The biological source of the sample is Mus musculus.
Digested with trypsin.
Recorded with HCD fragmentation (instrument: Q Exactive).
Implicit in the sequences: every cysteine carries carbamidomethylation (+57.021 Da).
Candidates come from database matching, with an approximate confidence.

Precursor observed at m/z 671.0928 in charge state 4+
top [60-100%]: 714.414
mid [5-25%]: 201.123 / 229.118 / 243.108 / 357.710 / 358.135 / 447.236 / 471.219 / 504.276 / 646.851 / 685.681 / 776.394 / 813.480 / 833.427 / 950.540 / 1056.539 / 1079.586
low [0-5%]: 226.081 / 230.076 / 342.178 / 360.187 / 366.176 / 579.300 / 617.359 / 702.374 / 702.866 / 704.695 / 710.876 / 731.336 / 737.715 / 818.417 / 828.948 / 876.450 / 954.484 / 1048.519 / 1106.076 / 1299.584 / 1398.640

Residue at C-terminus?
Arginine, R.

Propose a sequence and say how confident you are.
LDNQVGFK[+114.0429]NMQNVEHVPLTLDR (99%)

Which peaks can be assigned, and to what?
a2 201.12
b2 229.12
internal DN 230.08
internal NQ 243.11
internal NQV 342.18
y6++ 357.71
internal DNQ 358.14
internal VEH 366.18
internal GFK[+114.0429] 447.24
b4 471.22
y4 504.28
y5 617.36
y11++ 646.85
y16+++ 685.68
y12-NH3++ 702.37
y17+++ 704.70
y12++ 710.88
y6 714.41
y18+++ 737.72
y13++ 776.39
y7 813.48
y20+++ 818.42
y14++ 833.43
y8 950.54
y15++ 954.48
y17++ 1056.54
y9 1079.59
y18++ 1106.08

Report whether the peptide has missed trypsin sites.
No site was missed.